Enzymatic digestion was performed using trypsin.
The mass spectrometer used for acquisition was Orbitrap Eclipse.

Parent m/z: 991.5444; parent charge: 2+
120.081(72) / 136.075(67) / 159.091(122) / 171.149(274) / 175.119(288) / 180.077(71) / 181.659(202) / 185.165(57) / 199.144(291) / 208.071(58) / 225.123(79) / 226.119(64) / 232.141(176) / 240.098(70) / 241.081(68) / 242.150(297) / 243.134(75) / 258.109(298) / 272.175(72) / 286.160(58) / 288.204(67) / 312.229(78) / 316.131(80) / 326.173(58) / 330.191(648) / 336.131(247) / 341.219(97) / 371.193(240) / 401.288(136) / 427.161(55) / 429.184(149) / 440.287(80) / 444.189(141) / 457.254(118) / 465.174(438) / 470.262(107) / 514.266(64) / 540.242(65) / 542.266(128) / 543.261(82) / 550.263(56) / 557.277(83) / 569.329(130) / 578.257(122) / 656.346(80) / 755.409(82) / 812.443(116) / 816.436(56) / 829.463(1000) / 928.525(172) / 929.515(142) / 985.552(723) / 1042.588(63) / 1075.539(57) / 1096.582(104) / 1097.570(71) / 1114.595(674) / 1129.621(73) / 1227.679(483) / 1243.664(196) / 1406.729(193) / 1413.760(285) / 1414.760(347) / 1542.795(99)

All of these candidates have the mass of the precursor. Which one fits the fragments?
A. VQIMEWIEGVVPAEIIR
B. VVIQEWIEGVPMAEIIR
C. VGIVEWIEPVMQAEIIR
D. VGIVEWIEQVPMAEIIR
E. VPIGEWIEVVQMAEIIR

Answer: B

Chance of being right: 99%
Peak labels:
imm(W) 159.091
a2 171.149
y1 175.119
b2 199.144
int(IE-18) 225.123
int(QE-18) 240.098
int(IQ) 242.150
int(IE) 243.134
int(QE) 258.109
y2 288.204
b3 312.229
int(EW) 316.131
int(VIQ) 341.219
int(IQE) 371.193
y3 401.288
int(PMAE) 429.184
b4 440.287
int(QEW) 444.189
int(VIQE) 470.262
int(PMAEI) 542.266
b5 569.329
b6 755.409
y7-17 812.443
y7 829.463
y8 928.525
y9 985.552
y10-18 1096.582
y10-17 1097.570
y10 1114.595
y11 1227.679
y12 1413.760
y12 iso1 1414.760
y13 1542.795